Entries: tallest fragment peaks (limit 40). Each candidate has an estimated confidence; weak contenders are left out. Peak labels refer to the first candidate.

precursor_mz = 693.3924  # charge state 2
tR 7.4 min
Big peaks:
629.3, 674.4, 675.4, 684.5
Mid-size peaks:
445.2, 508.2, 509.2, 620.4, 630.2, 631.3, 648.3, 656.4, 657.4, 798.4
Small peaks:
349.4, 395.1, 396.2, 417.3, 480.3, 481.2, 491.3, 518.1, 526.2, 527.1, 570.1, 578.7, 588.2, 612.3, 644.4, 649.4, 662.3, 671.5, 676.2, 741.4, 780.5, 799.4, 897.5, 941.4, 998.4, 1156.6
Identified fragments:
445.2 → y5
644.4 → y7
741.4 → y8
798.4 → y9
897.5 → y10
998.4 → y11
1156.6 → y13
578.7 → y13^2
629.3 → y14^2
588.2 → b6
941.4 → b10
780.5 → y9-H2O
526.2 → y12-H2O^2
620.4 → b14^2 or y14-H2O^2
684.5 → precursor-H2O^2
799.4 → y9 iso1
Proposed peptide: KTSATVGPKAPSGGK
Estimated confidence: firm
Modified residues: none | Monoisotopic mass: 1384.7674 Da | Bonds covered: 8 of 14 | Protein match: Histone H2AX (H2AX, P16104) | Protein positions: 120-134

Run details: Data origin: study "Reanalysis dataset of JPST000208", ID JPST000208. This one is from Homo sapiens. Experimental condition: material: cultured cells; health: colorectal cancer; mixed cell lines: SW480 (non-metastatic) and SW620 (metastatic). Digestion: trypsin. The peptides were measured on LTQ Orbitrap Velos. Low-resolution MS/MS; allow 0.5 m/z on fragment masses.